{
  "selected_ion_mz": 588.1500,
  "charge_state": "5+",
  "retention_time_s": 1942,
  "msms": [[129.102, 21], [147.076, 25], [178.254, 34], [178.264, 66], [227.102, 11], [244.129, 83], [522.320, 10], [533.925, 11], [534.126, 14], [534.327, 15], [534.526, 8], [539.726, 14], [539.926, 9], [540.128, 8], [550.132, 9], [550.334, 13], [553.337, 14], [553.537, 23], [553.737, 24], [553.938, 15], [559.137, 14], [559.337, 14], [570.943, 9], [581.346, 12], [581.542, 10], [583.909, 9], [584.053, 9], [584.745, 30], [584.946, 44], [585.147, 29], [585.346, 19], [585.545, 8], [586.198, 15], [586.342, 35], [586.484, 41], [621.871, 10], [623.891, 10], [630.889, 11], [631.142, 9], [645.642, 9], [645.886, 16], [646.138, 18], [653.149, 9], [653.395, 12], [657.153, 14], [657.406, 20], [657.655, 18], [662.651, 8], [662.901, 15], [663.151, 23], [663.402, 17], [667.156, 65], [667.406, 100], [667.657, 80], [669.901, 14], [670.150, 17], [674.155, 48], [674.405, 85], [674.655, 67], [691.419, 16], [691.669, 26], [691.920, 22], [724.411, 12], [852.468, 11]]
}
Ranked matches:
- SSHKTFRIKRFLAKKQKQNRPIPQ [possible, 60%]
- something else [possible, 40%]
Observed mass: 2935.714 Da
Assignments: 147.076 is y1, 227.102 is y2-NH3, 244.129 is y2, 553.337 is y22^5, 553.537 is y22^5 iso1, 553.737 is y22^5 iso2, 553.938 is y22^5 iso3, 584.745 is parent-NH3^5, 584.946 is parent-NH3^5 iso1, 585.147 is parent-NH3^5 iso2, 585.346 is parent-NH3^5 iso3, 674.405 is y11-NH3++, 724.411 is y6, 852.468 is y7

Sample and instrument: Sample from Homo sapiens. Sample conditions: material: brain tumor tissue; clinical group: medulloblastoma; extract: HLA class II immunoprecipitation (Tü39 and L243). The experiment did not involve protease digestion of the sample. The measurements used Orbitrap Fusion Lumos as the mass spectrometer and HCD for fragmentation.